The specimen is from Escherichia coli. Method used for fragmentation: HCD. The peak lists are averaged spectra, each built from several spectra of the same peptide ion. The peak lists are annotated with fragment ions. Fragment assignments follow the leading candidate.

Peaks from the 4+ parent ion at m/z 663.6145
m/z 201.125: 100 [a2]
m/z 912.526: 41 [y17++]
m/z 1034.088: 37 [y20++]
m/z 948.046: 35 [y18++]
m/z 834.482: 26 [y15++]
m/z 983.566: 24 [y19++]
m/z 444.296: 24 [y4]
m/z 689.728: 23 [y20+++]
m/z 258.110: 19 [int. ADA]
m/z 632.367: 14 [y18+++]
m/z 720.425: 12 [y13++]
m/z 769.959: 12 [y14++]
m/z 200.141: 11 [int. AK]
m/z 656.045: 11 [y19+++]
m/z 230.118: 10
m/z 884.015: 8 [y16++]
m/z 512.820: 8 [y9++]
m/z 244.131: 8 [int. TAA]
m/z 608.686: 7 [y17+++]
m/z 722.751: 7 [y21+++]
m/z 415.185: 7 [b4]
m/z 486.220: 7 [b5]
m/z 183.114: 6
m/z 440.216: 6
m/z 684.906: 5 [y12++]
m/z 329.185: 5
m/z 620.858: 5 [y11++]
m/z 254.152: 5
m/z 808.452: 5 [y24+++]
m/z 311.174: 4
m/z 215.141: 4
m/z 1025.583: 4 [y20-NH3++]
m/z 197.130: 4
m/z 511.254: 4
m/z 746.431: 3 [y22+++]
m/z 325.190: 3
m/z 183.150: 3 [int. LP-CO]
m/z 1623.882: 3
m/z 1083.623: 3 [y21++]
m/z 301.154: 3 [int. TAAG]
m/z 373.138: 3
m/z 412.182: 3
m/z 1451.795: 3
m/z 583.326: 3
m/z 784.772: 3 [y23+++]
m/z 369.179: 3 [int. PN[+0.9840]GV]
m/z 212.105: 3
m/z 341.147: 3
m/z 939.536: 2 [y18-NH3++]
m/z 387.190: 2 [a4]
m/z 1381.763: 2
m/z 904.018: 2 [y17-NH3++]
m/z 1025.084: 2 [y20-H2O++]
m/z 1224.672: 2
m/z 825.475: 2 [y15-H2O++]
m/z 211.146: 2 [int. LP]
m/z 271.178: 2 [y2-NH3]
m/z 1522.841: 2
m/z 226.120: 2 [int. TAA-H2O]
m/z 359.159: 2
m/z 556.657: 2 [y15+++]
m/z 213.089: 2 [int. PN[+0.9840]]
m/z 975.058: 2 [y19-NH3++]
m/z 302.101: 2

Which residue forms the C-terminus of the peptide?
Arginine (R)

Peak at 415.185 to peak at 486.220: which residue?
The distance between the peaks is 71.035, which fits the residue mass of alanine (A), 71.037.

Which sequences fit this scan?
  DIADAVTAAGVEVAKSEVRLPN[+0.9840]GVLR 0.99

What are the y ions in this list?
y4, y9, y11, y12, y13, y14, y15, y16, y17, y18, y19, y20, y21, y22, y23 and y24.

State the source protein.
Large ribosomal subunit protein bL9 (rplI, P0A7R1), residues 98 to 123.

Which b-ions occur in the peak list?
b4 and b5.